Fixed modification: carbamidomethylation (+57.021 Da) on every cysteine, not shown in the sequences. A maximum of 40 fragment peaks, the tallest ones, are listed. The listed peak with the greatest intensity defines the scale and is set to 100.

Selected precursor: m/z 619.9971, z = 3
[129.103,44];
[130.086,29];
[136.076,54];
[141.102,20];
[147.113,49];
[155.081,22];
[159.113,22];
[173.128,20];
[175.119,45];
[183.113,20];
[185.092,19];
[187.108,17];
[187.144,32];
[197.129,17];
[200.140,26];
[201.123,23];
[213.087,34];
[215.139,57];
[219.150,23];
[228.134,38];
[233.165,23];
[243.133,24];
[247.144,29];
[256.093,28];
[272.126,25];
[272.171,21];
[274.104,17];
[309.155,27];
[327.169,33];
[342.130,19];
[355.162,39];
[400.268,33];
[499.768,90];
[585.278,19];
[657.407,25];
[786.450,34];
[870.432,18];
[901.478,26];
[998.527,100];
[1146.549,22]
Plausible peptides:
  EGSVQVFLPDESAVPRK | good, 90%
Mods: none
Chemical formula: C82H132N22O27
Calculated mass: 1856.9632 Da
Error: +3.4 ppm
Share of listed intensity explained: 42%
Bond coverage: 7 of 16
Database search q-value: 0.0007
Protein: Extracellular serine/threonine protein kinase CeFam20 (famk-1, Q9XTW2)
Organism: Caenorhabditis elegans
Order not shown by the fragments: E1-S3, V4-L8, S12-V14, P15-R16
Matched peaks: 129.103 is y1-H2O, 130.086 is y1-NH3, 147.113 is y1, 256.093 is b3-H2O, 274.104 is b3, 342.130 is internal PDE, 355.162 is b4-H2O, 400.268 is y3, 499.768 is y9²⁺, 657.407 is y6, 786.450 is y7, 901.478 is y8, 998.527 is y9

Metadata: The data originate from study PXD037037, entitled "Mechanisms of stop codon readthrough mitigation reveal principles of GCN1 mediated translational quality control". The study's record names Caenorhabditis elegans and Homo sapiens. The digesting enzyme was trypsin. The peptide ions were fragmented by HCD; the mass spectrometer was Q Exactive HF.